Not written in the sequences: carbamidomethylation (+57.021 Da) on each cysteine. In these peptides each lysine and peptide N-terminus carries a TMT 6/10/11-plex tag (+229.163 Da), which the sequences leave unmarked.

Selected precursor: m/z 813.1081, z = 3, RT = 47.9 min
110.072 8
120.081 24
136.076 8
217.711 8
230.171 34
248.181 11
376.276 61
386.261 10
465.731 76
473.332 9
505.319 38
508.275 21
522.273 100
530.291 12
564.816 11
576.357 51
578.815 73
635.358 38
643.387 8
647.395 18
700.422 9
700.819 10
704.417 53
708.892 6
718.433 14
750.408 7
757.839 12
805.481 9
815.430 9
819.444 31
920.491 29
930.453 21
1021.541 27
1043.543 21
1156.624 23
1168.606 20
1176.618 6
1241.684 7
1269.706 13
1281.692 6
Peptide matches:
  YHLGN(deam)DIILFTTDGAAEK: 0.95
Mods: deamidation on N5
Monoisotopic mass: 2436.2942 Da
Precursor error: +3.4 ppm
Cleavages seen: 14 of 17
Protein's organism: Rattus norvegicus
What each peak is:
| m/z | ion |
|---|---|
| 522.273 | b7++ |
| 465.731 | b6++ |
| 578.815 | b8++ |
| 376.276 | y1 |
| 704.417 | y5 |
| 576.357 | y3 |
| 505.319 | y2 |
| 635.358 | b9++ |
| 230.171 | whole tag |
| 819.444 | y6 |
| 920.491 | y7 |
| 1021.541 | y8 |
| 120.081 | imm F |
| 1156.624 | b8 |
| 930.453 | b6 |
| 1043.543 | b7 |
| 1168.606 | y9 |
| 647.395 | y4 |
| 1269.706 | b9 |
| 530.291 | b2 |
| 815.430 | b5 |
| 110.072 | imm H |
| 136.076 | imm Y |
| 750.408 | b11-H2O++ |
| 708.892 | b10++ |
| 1281.692 | y10 |

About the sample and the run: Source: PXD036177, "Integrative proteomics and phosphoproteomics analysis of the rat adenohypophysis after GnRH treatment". The specimen is from Rattus norvegicus. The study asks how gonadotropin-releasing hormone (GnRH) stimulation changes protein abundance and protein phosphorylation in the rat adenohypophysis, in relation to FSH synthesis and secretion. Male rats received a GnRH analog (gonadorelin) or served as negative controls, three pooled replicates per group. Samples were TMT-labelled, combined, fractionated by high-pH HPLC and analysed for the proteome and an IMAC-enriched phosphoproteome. Recorded for this sample: material: adenohypophysis; multiplexed conditions: negative control and GnRH (gonadorelin) treated. Protease for the digest: trypsin. Tandem mass spectra were obtained on Q Exactive HF by means of HCD fragmentation.